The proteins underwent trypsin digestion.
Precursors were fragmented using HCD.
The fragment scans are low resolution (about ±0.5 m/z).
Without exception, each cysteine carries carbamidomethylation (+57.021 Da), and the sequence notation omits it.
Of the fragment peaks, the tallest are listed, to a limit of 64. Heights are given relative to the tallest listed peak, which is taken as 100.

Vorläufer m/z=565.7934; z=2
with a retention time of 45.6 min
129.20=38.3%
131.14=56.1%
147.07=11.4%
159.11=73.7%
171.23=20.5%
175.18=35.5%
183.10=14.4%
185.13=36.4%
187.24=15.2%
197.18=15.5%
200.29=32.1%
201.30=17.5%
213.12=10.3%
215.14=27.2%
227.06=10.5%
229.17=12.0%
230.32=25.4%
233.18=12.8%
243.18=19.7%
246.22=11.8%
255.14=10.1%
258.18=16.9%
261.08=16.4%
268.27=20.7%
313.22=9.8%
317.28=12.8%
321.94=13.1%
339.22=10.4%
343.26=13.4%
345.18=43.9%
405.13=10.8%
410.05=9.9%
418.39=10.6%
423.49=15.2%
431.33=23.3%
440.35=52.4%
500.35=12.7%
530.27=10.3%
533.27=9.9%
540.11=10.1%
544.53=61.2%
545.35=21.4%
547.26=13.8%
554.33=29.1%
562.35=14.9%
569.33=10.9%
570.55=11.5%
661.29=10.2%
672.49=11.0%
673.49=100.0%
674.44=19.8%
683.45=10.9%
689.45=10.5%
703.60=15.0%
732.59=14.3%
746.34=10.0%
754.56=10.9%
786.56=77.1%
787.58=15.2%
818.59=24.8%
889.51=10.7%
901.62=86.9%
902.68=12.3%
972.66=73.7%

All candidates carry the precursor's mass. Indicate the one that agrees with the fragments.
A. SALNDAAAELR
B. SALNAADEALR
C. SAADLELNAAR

Candidate C. Match counts for b and y ions: 3 for A, 4 for B and 12 for C.

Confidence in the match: very high, 99%
Marked peaks: {"131.14": "a2", "159.11": "b2", "175.18": "y1", "230.32": "b3", "246.22": "y2", "317.28": "y3", "345.18": "b4", "431.33": "y4", "440.35": "b5-H2O", "544.53": "y5", "545.35": "y5 13C", "569.33": "b6-H2O", "672.49": "a7", "673.49": "y6", "674.44": "y6 13C", "786.56": "y7", "787.58": "y7 13C", "901.62": "y8", "902.68": "y8 13C", "972.66": "y9"}